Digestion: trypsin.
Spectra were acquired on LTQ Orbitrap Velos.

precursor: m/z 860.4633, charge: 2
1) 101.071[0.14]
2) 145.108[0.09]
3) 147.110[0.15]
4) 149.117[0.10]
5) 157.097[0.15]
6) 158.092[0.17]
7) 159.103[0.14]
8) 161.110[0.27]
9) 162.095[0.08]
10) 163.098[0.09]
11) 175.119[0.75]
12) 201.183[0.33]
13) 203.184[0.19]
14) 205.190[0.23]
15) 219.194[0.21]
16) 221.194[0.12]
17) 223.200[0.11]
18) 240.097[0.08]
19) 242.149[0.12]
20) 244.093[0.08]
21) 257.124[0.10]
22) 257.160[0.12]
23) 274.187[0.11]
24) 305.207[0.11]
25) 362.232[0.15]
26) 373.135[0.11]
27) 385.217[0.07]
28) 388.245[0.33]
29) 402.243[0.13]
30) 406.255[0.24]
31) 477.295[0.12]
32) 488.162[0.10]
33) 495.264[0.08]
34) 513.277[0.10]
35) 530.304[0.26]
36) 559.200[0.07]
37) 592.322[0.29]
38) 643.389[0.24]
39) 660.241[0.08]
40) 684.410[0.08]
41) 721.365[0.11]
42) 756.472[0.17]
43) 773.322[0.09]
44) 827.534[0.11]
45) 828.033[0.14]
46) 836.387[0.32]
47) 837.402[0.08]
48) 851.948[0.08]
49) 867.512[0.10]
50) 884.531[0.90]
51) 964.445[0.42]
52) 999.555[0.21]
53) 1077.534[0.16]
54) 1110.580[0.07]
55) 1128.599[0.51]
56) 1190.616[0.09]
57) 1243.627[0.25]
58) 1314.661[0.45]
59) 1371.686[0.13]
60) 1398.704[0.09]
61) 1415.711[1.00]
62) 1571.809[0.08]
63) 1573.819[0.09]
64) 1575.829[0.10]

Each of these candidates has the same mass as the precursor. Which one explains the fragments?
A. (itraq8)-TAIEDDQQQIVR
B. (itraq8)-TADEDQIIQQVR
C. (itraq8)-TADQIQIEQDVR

(B)

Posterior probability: 0.99
Peak identities: 101.071 -> Q immonium | 158.092 -> y1-NH3+ | 175.119 -> y1+ | 242.149 -> int(QI) | 244.093 -> int(DQ) | 257.124 -> int(QQ) | 257.160 -> y2-NH3+ | 274.187 -> y2+ | 373.135 -> int(EDQ) | 385.217 -> y3-NH3+ | 402.243 -> y3+ | 406.255 -> b1+ | 477.295 -> b2+ | 488.162 -> int(DEDQ) | 513.277 -> y4-NH3+ | 530.304 -> y4+ | 592.322 -> b3+ | 643.389 -> y5+ | 721.365 -> b4+ | 756.472 -> y6+ | 836.387 -> b5+ | 851.948 -> precursor-NH3++ | 867.512 -> y7-NH3+ | 884.531 -> y7+ | 964.445 -> b6+ | 999.555 -> y8+ | 1077.534 -> b7+ | 1110.580 -> y9-H2O+ | 1128.599 -> y9+ | 1190.616 -> b8+ | 1243.627 -> y10+ | 1314.661 -> y11+